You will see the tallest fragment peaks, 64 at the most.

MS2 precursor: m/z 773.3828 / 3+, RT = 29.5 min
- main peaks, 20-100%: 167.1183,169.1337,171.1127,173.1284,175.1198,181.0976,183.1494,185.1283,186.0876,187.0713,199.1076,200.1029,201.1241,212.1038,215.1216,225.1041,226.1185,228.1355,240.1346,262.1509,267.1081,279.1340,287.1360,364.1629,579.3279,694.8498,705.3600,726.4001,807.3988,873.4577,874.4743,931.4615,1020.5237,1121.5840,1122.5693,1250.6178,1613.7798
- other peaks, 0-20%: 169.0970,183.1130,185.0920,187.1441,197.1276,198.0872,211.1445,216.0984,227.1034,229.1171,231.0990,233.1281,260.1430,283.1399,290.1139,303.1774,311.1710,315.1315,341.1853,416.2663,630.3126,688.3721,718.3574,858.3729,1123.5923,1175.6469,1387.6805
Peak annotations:
mz,ion
175.1198,y1
303.1774,y2
416.2663,y3
579.3279,y4
726.4001,y5
873.4577,y6
1020.5237,y7
1121.5840,y8
1250.6178,y9
1387.6805,y10
1613.7798,y12
807.3988,y12++
260.1430,b2
181.0976,b3++
705.3600,b7
931.4615,b9
364.1629,int. PEH
Rank 1: KMTGSSLPEHETFFFYLQR, confident
Modifications: none
Precursor mass error: +2.8 ppm
Bond coverage: 13 of 18
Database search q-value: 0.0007
Cleavage: one end was not made by the enzyme
Order taken from the database: K1-M2, G4-L7, P8-E9

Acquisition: This one is from Nitrospira moscoviensis. Conditions of this sample: strain: M-1; genome: NZ_CP011801.1; material: cells; medium: NOB mineral salts medium with nitrite; setting: membrane bioreactor, steady state; extract: membrane protein fraction (DDM solubilised). Proteins were cut into peptides with trypsin. Source instrument: Q Exactive.